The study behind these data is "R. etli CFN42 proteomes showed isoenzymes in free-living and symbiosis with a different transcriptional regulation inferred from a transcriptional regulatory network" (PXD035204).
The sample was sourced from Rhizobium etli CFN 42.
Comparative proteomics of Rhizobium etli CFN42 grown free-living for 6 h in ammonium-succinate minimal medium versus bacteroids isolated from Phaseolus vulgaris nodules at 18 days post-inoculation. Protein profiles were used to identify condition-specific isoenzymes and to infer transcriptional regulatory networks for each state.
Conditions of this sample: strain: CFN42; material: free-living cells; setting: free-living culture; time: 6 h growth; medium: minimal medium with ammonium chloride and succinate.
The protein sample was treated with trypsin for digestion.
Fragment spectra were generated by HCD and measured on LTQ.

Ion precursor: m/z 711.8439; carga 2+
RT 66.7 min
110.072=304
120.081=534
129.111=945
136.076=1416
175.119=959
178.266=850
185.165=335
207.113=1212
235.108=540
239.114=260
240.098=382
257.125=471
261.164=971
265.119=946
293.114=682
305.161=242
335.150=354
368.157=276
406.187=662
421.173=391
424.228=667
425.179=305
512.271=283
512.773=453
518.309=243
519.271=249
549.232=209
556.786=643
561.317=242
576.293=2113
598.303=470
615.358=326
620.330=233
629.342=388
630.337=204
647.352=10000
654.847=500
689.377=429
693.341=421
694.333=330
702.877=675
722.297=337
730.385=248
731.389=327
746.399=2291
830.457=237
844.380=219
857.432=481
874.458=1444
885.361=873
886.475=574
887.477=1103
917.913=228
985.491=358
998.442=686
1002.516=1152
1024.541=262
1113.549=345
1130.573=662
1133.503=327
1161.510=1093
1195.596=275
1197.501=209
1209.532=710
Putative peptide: YEQQQGIGLAC(cam)R (0.99)
Modified residues: carbamidomethylation on C11
Error: +0.8 ppm
Bond coverage: 10 of 11
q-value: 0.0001
Protein: Probable dihydrodipicolinate synthase protein (RHE_CH03876, Q2K3G4)
Taxon: Rhizobium etli
Order not shown by the fragments: Y1-E2
Peak annotations:
| m/z | ion |
|---|---|
| 746.399 | y7 |
| 576.293 | y5 |
| 874.458 | y8 |
| 136.076 | immonium Y |
| 1002.516 | y9 |
| 175.119 | y1 |
| 265.119 | a2 |
| 293.114 | b2 |
| 1130.573 | y10 |
| 406.187 | y3 |
| 857.432 | y8-17 |
| 689.377 | y6 |
| 421.173 | b3 |
| 985.491 | y9-17 |
| 335.150 | y2 |
| 1113.549 | y10-17 |
| 519.271 | y4 |
| 549.232 | b4 |